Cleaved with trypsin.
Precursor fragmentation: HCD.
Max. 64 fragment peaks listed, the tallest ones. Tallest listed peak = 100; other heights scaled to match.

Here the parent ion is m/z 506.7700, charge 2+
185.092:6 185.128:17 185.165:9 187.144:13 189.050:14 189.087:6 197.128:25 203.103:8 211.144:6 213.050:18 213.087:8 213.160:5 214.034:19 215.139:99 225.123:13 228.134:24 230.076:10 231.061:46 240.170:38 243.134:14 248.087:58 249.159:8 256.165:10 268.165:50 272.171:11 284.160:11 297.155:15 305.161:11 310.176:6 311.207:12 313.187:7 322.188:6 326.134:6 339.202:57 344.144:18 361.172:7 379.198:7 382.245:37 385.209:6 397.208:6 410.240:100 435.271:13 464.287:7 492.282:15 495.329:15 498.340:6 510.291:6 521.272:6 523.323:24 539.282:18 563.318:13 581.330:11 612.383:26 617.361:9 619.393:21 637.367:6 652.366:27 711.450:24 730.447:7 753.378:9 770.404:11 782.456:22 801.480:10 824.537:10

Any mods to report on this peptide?
No, none to report.

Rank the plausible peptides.
ELPGIAALND
Conf.: almost certain, 99%

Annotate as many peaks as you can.
215.139 a2, 225.123 b2-H2O, 230.076 y2-H2O, 231.061 y2-NH3, 243.134 b2, 248.087 y2, 256.165 IAA internal, 268.165 LPG internal, 313.187 GIAA internal, 339.202 PGIA internal, 344.144 y3-NH3, 361.172 y3, 379.198 b4-H2O, 397.208 b4, 410.240 PGIAA internal, 492.282 b5-H2O, 510.291 b5, 523.323 PGIAAL internal, 563.318 b6-H2O, 581.330 b6, 652.366 b7, 753.378 y8-NH3, 770.404 y8

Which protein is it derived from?
Phosphoglycerate kinase (pgk, Q8KAE1), residues 388 to 397.

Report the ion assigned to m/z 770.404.
The ion y8 accounts for m/z 770.404: the last 8 residues (PGIAALND), charge 1+.